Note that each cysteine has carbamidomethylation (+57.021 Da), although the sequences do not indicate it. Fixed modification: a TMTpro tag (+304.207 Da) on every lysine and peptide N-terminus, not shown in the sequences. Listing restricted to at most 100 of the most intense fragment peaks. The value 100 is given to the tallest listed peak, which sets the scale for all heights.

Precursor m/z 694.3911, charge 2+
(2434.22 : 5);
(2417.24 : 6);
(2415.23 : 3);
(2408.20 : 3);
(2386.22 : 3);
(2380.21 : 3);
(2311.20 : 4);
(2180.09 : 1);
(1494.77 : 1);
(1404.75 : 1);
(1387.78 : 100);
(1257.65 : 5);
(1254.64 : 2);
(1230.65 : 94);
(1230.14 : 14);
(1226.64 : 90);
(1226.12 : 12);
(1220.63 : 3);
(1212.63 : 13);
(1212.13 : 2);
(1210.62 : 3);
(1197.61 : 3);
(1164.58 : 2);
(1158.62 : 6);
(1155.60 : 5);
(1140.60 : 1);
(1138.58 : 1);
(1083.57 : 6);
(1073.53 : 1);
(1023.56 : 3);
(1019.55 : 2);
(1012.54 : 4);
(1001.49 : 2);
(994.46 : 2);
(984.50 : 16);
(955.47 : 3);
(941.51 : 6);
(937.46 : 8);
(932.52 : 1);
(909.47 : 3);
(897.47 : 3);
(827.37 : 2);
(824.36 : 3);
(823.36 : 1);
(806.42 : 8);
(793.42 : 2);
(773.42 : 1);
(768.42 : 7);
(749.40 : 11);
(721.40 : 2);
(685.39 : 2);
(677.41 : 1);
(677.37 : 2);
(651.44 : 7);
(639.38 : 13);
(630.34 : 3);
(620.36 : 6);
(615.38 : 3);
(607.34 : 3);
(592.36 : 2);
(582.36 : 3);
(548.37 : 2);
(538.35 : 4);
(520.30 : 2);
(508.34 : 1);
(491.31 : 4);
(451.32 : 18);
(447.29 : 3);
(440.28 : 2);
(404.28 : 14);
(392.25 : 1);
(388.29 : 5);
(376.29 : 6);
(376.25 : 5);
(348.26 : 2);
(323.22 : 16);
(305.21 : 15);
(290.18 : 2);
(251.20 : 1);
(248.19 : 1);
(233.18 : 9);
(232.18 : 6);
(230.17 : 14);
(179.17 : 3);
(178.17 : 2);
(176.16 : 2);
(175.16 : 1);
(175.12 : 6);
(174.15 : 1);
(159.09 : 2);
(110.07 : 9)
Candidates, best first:
- VSEEGMK: almost certain
Formula: C47[13C]14H104N10[15N]4O19S; Calculated monoisotopic mass: 1386.7674 Da; Precursor error: +0.2 ppm; Cleavages seen: 6 of 6; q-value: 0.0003
Peak labels: 451.32 is y1, 582.36 is y2, 639.38 is y3, 768.42 is y4, 897.47 is y5, 984.50 is y6, 404.28 is b1, 491.31 is b2, 620.36 is b3, 749.40 is b4, 806.42 is b5, 937.46 is b6, 376.29 is a1, 592.36 is a3, 721.40 is a4, 909.47 is a6, 685.39 is precursor-H2O++, 1387.78 is precursor, 305.21 is cleaved tag

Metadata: The sample comes from Rattus norvegicus. Experimental condition: material: hippocampus; time: aged (70 weeks old at start); tmt mix: ethanol gavage and water gavage rats; fraction: 21. Digestion of the proteins employed trypsin. Analysis was carried out on Q Exactive HF.